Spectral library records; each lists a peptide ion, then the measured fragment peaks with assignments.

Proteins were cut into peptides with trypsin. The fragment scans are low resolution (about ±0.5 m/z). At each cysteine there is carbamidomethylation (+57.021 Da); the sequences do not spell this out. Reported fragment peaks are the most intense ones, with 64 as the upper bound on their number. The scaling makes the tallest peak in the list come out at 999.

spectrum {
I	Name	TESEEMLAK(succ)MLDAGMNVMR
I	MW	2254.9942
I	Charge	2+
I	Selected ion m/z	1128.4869
Product m/z	height	Annotation
405.22	75	y_3
519.26	264	y_4
576.21	71	b_5
650.30	121	y_5
707.32	374	y_6
778.35	258	y_7
802.31	150	b_7-H2O
820.32	186	b_7
823.33	168
873.35	123	b_8-H2O
891.35	239	b_8
893.38	731	y_8
899.36	185
905.39	110	y_15(2+)
917.36	101
943.42	105
944.46	210
957.40	268
964.43	61
973.41	75
975.42	117
1006.45	498	y_9
1009.45	116
1011.45	79
1012.45	164
1013.94	186	y_17(2+)
1017.45	193
1032.45	257
1035.45	175
1051.45	269
1078.49	187
1079.00	203
1093.49	233
1101.46	124	b_9-H2O
1107.50	200
1109.50	710
1111.51	245
1115.02	91
1116.02	166
1119.48	999
1124.03	417
1132.00	168
1133.47	105
1134.49	173
1135.47	122
1137.50	500	y_10
1250.51	160	b_10
1363.59	91	b_11
1365.60	240	y_11
1436.64	237	y_12
1549.68	145	b_13 or y_13
}
Chance of being right: 90%